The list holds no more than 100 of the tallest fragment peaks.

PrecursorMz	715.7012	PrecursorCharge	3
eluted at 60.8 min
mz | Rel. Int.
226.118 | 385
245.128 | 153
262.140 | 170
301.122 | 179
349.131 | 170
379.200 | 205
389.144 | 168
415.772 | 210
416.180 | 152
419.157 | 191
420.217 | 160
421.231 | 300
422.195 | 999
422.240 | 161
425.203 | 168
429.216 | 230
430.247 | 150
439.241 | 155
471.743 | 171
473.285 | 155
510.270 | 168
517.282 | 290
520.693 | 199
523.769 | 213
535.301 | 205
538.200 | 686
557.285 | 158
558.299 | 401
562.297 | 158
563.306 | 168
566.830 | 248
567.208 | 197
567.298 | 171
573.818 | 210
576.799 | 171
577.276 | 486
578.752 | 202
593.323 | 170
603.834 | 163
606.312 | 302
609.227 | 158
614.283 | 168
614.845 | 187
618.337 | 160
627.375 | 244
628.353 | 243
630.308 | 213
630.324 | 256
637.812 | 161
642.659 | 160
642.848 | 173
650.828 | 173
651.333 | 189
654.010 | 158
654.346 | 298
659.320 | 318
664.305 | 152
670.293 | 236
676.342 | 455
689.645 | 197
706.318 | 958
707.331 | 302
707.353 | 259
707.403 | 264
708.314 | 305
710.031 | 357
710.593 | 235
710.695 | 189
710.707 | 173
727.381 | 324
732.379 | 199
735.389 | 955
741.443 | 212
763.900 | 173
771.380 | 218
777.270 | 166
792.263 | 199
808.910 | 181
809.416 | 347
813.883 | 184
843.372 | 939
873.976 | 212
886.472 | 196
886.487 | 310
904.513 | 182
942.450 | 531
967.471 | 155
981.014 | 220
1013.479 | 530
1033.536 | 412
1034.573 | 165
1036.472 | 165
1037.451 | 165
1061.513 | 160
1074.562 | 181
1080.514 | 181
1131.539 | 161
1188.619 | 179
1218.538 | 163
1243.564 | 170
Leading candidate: GQTNKFPLFVAVHEIC(+57.02)ER (prob. 0.99)
Elemental formula: C96H149N27O27S; Precursor mass error: -0.9 ppm; Share of listed intensity explained: 37%; Cleavages seen: 10 of 17; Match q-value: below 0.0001; Order not shown by the fragments: G1-Q2, T3-K5, P7-L8, I15-R18
Labelled peaks:
422.195  y6++
706.318  y5
735.389  y12++
843.372  y6
942.450  y7
1013.479  y8
577.276  y4
676.342  b6
1033.536  b9
558.299  b10-NH3++
710.031  p-NH3+++
809.416  y13++ 13C
659.320  b6-NH3
654.346  y16+++ 13C
517.282  b9++
630.308  y10++
886.472  b8
808.910  y13++
642.848  b12-H2O++
593.323  b11-H2O++
654.010  y16+++

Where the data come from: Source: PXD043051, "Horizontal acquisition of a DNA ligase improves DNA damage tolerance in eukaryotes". Sample species: Adineta vaga. Digested with trypsin. The experiment used timsTOF Pro as its mass spectrometer.